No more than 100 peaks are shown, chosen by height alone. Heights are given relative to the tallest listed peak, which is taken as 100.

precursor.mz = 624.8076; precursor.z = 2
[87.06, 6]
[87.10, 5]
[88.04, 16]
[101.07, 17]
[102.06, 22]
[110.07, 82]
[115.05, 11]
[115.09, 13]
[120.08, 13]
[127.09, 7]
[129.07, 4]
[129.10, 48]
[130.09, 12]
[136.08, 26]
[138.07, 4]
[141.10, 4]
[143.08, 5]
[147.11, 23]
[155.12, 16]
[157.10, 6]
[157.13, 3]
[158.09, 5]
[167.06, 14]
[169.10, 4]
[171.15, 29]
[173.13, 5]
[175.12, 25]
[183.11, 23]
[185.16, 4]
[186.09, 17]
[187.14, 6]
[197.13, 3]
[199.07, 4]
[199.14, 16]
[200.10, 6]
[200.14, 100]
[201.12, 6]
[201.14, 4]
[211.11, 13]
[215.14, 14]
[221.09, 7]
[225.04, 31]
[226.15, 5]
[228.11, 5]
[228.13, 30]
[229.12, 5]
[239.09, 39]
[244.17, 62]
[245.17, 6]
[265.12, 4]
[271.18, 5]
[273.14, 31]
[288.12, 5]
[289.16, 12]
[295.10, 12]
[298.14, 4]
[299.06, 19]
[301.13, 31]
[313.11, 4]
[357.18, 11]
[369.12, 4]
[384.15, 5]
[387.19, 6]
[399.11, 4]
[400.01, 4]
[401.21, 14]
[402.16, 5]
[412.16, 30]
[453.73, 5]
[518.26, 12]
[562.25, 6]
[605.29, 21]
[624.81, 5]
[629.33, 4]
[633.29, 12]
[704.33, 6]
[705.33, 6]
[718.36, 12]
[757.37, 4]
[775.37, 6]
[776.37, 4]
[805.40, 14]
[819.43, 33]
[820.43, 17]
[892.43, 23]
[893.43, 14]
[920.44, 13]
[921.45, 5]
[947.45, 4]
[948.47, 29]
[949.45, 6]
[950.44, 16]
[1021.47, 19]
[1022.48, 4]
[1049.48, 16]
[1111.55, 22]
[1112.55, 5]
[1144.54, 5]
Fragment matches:
y1 147.11
y4 518.26
y5 605.29
y6 718.36
y7 805.40
y8 892.43
y9 1021.47
b2 228.13
b3 357.18
y1-H2O 129.10
y1-NH3 130.09
y3-NH3 387.19
b2-NH3 211.11
a1 87.06
a2 200.14
precursor²⁺ 624.81
imm. Q 101.07
imm. E 102.06
a2 M+1 201.14
y8 M+1 893.43
Candidates, best first: {"NLESSISNQEK": "99%"}
Chemical formula: C50H85N15O22; Precursor mass error: +1.0 ppm; Backbone bonds with an ion: 7 of 10; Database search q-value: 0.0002

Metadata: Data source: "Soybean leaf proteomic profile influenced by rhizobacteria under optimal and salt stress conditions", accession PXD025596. Material from Glycine max was analysed. Conditions of this sample: material: leaf; setting: growth chamber, vermiculite; time: 28 days after planting. The proteins underwent trypsin digestion. Instrument = Q Exactive HF.